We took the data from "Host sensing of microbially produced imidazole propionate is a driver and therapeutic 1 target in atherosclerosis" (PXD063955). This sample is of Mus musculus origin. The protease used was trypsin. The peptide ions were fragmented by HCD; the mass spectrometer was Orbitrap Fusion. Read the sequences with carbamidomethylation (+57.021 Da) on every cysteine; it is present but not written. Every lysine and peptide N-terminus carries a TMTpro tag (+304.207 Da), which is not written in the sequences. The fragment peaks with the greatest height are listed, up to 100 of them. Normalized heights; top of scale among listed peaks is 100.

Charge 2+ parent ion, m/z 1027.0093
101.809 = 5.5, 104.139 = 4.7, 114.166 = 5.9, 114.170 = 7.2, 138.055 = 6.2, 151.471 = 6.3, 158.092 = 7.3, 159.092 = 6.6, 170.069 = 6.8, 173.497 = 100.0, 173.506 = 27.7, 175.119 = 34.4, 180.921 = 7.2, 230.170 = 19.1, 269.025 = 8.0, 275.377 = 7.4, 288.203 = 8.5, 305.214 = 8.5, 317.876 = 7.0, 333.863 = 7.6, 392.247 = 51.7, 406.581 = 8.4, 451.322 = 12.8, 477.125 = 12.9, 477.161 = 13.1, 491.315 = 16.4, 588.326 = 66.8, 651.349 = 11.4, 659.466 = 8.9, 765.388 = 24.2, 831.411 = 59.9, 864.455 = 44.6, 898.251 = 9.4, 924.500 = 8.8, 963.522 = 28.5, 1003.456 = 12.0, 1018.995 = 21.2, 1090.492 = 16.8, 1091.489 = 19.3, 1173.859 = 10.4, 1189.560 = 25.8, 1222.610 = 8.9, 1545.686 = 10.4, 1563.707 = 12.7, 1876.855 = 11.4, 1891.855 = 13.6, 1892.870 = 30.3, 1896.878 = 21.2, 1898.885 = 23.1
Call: SVCNVVSGDQDNWLR
Reliability: 99%
PTMs: only the fixed ones
Molecular formula: C80[13C]7H138N24[15N]2O29S
Theoretical neutral mass: 2052.0019 Da
Precursor mass error: +1.0 ppm
Explained intensity: 51%
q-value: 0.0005
From protein: Ephrin type-A receptor 2 (Epha2, Q03145)
Termini: one end was not made by the enzyme
Residues whose order the peaks leave open: G8-D9, Q10-D11, N12-W13
Fragment annotation: 175.119 y1, 288.203 y2, 588.326 y4, 831.411 y6, 1003.456 y8, 1090.492 y9, 1189.560 y10, 392.247 b1, 491.315 b2, 651.349 b3, 765.388 b4, 864.455 b5, 963.522 b6, 1222.610 b9, 158.092 y1-NH3, 1545.686 y13-NH3, 159.092 imm W, 305.214 whole tag, 1091.489 y9 isotope